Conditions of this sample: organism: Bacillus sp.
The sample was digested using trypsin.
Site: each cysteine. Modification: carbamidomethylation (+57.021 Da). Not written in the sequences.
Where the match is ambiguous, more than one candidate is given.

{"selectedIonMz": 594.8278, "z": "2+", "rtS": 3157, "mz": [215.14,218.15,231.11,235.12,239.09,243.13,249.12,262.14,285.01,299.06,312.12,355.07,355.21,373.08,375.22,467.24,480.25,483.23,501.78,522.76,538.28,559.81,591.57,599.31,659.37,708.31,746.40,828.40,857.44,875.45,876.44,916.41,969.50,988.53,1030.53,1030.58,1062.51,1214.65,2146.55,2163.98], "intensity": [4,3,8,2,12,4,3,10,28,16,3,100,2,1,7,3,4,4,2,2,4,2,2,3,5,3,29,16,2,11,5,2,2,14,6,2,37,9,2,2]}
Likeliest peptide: SLLESANVLDK
Match confidence: near certain, 99%
Next best: -
Formula: C51H89N13O19 | Calculated mass: 1187.6398 Da | Precursor error: +1.1 ppm | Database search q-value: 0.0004
Fragment ions: y2 (262.14), y3 (375.22), y6 (659.37), y7 (746.40), y8 (875.45), y9 (988.53), y8-H2O (857.44)